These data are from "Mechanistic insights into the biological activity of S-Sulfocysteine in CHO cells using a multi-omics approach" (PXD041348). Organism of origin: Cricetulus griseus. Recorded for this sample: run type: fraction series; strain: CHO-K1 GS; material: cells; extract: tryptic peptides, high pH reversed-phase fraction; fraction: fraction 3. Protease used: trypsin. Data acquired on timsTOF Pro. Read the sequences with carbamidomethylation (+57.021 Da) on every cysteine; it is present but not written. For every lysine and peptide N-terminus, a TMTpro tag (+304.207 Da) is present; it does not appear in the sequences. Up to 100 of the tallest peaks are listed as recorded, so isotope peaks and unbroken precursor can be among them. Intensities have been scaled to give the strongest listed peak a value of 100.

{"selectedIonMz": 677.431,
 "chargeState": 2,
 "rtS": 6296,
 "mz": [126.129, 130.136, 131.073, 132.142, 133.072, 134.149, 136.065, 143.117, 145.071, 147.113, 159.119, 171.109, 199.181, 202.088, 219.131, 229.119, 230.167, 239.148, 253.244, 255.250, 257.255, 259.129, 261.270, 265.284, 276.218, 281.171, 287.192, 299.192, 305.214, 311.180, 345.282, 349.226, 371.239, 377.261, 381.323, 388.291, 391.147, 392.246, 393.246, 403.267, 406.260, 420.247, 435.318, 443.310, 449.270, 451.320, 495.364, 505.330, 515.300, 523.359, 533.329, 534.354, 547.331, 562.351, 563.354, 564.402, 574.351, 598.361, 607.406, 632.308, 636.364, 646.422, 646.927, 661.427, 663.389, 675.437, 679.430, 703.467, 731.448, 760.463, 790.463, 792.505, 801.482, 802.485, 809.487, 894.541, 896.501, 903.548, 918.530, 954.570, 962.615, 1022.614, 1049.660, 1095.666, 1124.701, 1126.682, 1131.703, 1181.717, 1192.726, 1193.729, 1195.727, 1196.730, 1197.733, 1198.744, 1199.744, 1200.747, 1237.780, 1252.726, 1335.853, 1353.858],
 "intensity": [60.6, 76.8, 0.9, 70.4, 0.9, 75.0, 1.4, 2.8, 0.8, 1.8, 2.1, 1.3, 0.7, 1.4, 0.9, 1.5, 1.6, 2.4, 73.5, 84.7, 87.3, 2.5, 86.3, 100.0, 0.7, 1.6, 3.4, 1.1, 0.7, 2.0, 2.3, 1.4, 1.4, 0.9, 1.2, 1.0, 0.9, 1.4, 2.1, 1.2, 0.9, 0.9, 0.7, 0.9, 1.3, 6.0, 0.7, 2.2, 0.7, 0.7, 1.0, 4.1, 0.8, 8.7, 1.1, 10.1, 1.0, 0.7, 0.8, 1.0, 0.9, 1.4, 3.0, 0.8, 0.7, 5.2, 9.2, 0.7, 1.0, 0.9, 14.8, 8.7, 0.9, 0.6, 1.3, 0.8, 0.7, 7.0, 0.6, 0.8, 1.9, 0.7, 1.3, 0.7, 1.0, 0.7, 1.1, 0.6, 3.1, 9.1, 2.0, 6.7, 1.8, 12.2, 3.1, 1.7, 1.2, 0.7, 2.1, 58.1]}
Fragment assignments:
451.320  y1 +K
564.402  y2 +L
679.430  y3 +D
792.505  y4 +I
962.615  y6 +GI
392.246  b1 +S
449.270  b2 +G
562.351  b3 +I
675.437  b4 +I
790.463  b5 +D
903.548  b6 +L
661.427  y3-H2O
534.354  a3
1353.858  prec
305.214  intact tag
126.129  reporter
130.136  reporter
132.142  reporter
134.149  reporter
563.354  b3 M+1
Putative peptide: SGIIDLK (90%)
Theoretical neutral mass: 1352.8524 Da | Explained intensity: 43% | Measured neutral mass: 1352.847 Da | Order taken from the database: none